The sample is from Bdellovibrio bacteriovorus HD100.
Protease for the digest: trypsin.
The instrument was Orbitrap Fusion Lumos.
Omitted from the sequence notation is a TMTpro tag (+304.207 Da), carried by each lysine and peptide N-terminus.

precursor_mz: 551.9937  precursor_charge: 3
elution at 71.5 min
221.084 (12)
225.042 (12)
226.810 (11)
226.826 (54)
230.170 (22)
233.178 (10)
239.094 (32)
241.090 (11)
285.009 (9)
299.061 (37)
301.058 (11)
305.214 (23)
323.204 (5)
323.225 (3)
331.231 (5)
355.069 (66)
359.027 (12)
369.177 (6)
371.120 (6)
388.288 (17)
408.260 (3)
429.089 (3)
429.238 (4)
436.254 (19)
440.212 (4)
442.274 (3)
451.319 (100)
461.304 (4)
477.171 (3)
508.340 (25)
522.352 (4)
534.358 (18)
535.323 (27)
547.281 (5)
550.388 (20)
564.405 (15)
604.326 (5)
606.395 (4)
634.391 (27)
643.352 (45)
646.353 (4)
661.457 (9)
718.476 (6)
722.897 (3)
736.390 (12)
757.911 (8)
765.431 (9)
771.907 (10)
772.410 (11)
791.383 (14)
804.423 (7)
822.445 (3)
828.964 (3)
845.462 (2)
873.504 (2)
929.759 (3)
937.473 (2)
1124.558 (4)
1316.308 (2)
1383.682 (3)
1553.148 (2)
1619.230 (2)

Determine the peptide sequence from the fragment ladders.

At charge 3+, a precursor m/z of 551.9937 gives a neutral mass of 1652.959 Da.

For the y series, read from the C-terminus and start from water plus a proton (19.018):
y1 451.319: +432.301 = K(+304.21)
y2 564.405: +113.086 = L/I
y3 661.457: +97.052 = P
y4 718.476: +57.019 = G
MH+ minus the last y ion: 935.49 = a gap of unknown composition

The b series goes from the N-terminus, and its starting value is a proton (1.007):
b1 436.254: +435.247 = M with the terminal +304.21
b2 535.323: +99.069 = V
b3 634.391: +99.068 = V
b4 765.431: +131.040 = M
b5 822.445: +57.014 = G

Given the precursor mass, the b ion at 822.445 and the y ion at 718.476 break bonds that are 114.05 apart: N

The matching sequence is MVVMGNGPLK, which has a calculated mass of 1652.960 Da. Caveat: nothing in these steps tells L from I.

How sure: firm
Assigned peaks: 305.214 (cleaved tag), 331.231 (y3(2+)), 408.260 (a1), 436.254 (b1), 451.319 (y1), 535.323 (b2), 564.405 (y2), 606.395 (a3), 634.391 (b3), 661.457 (y3), 718.476 (y4), 765.431 (b4), 822.445 (b5)